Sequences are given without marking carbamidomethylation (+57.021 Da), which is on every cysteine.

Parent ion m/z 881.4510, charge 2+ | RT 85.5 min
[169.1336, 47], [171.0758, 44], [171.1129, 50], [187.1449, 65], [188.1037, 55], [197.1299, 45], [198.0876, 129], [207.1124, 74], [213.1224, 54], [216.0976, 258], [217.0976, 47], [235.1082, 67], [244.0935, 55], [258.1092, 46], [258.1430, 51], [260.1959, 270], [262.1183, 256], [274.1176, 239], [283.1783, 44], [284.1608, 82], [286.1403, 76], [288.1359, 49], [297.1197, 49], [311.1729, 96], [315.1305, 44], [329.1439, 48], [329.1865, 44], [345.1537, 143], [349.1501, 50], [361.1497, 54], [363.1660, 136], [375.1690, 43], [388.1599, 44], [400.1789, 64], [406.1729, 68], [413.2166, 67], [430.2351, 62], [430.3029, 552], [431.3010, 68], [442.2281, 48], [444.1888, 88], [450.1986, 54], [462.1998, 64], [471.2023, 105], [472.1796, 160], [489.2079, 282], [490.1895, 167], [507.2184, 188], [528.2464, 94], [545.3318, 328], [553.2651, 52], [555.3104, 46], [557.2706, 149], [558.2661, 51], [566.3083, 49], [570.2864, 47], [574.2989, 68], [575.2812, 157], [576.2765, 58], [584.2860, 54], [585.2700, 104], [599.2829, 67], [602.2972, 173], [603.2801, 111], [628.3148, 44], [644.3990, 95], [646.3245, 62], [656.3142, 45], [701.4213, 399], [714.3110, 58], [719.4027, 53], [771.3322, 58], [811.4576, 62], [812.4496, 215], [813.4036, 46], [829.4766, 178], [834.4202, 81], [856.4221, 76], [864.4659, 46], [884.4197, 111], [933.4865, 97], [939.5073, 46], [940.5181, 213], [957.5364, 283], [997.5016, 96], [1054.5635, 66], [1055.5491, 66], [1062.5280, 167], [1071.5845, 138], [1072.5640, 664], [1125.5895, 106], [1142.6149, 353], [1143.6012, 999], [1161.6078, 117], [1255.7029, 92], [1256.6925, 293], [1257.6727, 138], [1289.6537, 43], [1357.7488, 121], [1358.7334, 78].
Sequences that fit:
- GSFNTIANQQGVDGIIK, fairly confident, 90%
Mods: none
Formula: C76H124N22O26
Calculated mass: 1760.9057 Da
Backbone bonds with an ion: 11 of 16
From protein: ABC-type transporter, auxilary periplasmic component involved in toluene tolerance (ttg2D, Q1LI99)
Position in protein: 178-194
Taxon: Cupriavidus metallidurans
What each peak is: 260.1959 [y2], 274.1176 [b3-H2O], 286.1403 [int. DGI], 329.1439 [int. GVDG], 345.1537 [int. FNT-H2O], 349.1501 [int. SFN], 363.1660 [int. FNT], 388.1599 [b4-H2O], 406.1729 [b4], 413.2166 [int. QQGV], 430.3029 [y4], 450.1986 [int. SFNT], 489.2079 [b5-H2O], 490.1895 [b5-NH3], 507.2184 [b5], 545.3318 [y5], 602.2972 [b6-H2O], 603.2801 [b6-NH3], 644.3990 [y6], 701.4213 [y7], 811.4576 [y8-H2O], 812.4496 [y8-NH3], 829.4766 [y8], 940.5181 [y9-NH3], 957.5364 [y9], 1054.5635 [y10-NH3], 1071.5845 [y10], 1125.5895 [y11-NH3], 1142.6149 [y11], 1255.7029 [y12]

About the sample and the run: Source species: Cupriavidus metallidurans CH34. Sample details: medium: Tris-buffered mineral salt medium with sodium gluconate. Protease for the digest: trypsin. Measured on Orbitrap Exploris 480 (HCD).